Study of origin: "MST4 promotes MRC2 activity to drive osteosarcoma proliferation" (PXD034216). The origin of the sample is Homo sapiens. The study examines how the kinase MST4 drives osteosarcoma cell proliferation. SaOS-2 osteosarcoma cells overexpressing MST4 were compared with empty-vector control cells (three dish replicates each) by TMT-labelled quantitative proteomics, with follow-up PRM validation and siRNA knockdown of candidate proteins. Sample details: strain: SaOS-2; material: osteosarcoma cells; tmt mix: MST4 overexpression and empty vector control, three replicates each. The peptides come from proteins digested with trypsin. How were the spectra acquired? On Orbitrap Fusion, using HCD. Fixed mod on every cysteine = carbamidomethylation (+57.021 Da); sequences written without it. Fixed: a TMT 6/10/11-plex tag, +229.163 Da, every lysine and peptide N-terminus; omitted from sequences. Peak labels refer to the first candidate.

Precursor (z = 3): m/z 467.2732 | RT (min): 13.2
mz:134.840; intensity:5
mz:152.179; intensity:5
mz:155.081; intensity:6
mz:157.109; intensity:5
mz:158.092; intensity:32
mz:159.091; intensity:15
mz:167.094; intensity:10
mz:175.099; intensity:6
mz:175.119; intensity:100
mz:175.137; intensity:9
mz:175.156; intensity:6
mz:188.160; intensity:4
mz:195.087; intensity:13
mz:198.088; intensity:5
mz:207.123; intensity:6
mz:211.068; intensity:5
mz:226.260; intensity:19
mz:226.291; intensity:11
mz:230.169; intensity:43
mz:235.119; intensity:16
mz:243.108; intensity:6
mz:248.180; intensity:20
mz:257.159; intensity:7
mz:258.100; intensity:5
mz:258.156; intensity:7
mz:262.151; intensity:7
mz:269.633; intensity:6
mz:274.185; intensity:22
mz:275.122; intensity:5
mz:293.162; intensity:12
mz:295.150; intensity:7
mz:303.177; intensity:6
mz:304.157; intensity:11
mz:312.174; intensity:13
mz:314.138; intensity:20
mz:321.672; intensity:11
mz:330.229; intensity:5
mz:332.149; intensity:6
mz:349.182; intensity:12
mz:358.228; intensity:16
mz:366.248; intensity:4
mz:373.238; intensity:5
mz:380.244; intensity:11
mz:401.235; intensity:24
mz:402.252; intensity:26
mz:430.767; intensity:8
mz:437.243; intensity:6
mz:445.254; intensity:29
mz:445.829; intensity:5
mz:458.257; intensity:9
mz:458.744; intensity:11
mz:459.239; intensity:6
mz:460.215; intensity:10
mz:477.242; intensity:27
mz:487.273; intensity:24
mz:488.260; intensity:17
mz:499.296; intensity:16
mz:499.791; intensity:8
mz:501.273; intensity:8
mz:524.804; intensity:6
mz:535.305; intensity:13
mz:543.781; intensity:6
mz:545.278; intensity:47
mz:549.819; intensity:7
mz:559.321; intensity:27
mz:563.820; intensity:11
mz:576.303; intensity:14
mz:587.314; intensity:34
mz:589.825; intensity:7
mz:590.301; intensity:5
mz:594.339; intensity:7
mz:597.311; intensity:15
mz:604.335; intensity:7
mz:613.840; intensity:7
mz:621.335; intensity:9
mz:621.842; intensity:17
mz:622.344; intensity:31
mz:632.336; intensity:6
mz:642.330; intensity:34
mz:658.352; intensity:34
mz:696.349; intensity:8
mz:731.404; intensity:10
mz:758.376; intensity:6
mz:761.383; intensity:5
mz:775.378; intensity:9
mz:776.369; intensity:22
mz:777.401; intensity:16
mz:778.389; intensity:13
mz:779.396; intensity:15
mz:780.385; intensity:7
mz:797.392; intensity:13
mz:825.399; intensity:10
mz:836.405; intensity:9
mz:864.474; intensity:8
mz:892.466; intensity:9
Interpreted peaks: 175.12 y1 +R, 274.19 y2 +V, 597.31 y5 +GHE, 535.31 y7^2+ +KD, 402.25 b3^2+ +TKD, 430.77 b4^2+ +G, 499.30 b5^2+ +H, 563.82 b6^2+ +E, 157.11 y1-H2O, 158.09 y1-NH3, 257.16 y2-NH3, 604.34 b7-H2O^2+, 230.17 cleaved tag
Likeliest peptide: TKDGHEVR (confident)
Modifications: only the fixed ones
Formula: C54[13C]8H104N16[15N]2O18
Calculated mass: 1398.7985 Da
Mass error: -0.5 ppm
Share of listed intensity explained: 24%
Bond coverage: 6 of 7
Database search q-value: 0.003
Precursor neutral mass: 1398.798 Da
Order not shown by the fragments: K2-D3